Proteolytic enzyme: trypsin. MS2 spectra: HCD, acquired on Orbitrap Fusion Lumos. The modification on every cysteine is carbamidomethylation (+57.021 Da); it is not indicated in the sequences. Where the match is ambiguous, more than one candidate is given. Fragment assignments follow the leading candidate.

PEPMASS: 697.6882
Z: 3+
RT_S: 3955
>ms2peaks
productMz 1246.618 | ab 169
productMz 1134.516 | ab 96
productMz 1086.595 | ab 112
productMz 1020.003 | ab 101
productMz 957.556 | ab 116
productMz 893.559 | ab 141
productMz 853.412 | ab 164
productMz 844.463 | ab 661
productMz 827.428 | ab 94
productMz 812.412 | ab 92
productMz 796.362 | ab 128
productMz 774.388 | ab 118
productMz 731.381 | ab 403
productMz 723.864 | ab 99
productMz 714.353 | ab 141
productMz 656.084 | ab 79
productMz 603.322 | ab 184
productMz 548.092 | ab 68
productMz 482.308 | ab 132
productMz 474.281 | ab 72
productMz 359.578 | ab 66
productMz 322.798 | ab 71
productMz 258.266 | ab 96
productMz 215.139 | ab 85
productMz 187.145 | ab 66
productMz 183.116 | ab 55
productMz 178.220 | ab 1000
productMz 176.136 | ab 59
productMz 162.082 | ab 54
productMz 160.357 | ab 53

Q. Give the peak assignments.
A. 187.145 (a2), 215.139 (b2), 474.281 (y3), 603.322 (y4), 714.353 (b7-H2O), 723.864 (y11++), 731.381 (y5), 774.388 (y12++), 827.428 (b8-H2O), 844.463 (y6), 957.556 (y7), 1086.595 (y8), 1134.516 (b10), 1246.618 (y9)

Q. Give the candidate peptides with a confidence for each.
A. LTNSQTSLCEILQEK[GG]GR [firm]

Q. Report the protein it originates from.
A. Adenylate cyclase type 9 (ADCY9, O60503), residues 685 to 701.

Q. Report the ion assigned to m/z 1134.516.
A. The ion b10 gives the peak at m/z 1134.516; it corresponds to the first 10 residues (LTNSQTSLCE), charge 1+.

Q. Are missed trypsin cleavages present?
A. The peptide contains none.

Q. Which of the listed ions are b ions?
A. b2 and b10.